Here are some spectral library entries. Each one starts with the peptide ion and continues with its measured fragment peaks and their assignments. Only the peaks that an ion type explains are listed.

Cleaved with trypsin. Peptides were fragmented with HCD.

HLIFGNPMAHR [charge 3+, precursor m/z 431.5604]
110.07 405 immonium H
120.08 488 immonium F
175.12 999 y1
223.16 184 a2
251.15 403 b2
306.16 605 y5++
346.22 285 b3-H2O
364.24 227 b3
383.22 736 y3
514.26 489 y4
568.32 173 b5
611.31 459 y5
682.37 477 b6
Probability: 99%

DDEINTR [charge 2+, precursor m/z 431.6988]
74.06 134 immonium T
86.10 359 immonium L/I
88.04 121 a1
102.05 234 immonium E
158.09 119 y1-NH3
175.12 689 y1
203.07 396 a2
231.06 641 b2
276.17 154 y2
360.10 185 b3
373.18 163 y3-NH3
390.21 838 y3
503.29 999 y4
632.34 809 y5
Probability: 98%

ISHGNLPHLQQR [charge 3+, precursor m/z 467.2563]
110.07 485 immonium H
175.12 645 y1
183.11 228 b2-H2O
201.12 259 b2
303.18 235 y2
341.20 270 y5++
389.72 679 y6++
395.21 234 b4
429.57 404 y11+++
431.23 542 y3
544.32 999 y4
681.39 396 y5
761.41 211 y6-NH3
778.43 858 y6
Probability: 99%